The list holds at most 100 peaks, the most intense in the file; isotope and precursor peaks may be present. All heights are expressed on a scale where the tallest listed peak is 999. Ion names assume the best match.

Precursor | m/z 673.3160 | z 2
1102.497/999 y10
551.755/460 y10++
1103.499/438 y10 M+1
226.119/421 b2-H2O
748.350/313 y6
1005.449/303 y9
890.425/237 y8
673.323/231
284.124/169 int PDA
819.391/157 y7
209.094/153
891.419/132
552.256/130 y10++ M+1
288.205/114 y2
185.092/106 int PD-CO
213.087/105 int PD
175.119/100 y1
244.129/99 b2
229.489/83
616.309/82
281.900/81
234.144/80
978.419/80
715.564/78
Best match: DKPDAASEDELR, very high, 99%
Mods: none; Chemical formula: C54H88N16O24; Theoretical neutral mass: 1344.6157 Da; Bonds covered: 7 of 11; Specificity: one end was not made by the enzyme; Order not fixed by the main ion series: D1-K2, S7-E10

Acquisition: Biotin labelling (50 µM); streptavidin bead enrichment; SP3 tryptic digestion; nanoLC on HSS-T3 C18 with a 40-min gradient; Orbitrap Exploris 480 positive-mode DDA Top10; label-free quantification in MaxQuant; three technical replicates. Conditions of this sample: organism: Plasmodium falciparum; strain: NF54; extract: streptavidin pull-down of biotinylated proteins; method: nanoLC-MS/MS Orbitrap Exploris 480 DDA positive mode. The digesting enzyme was trypsin. The fragmentation method was HCD.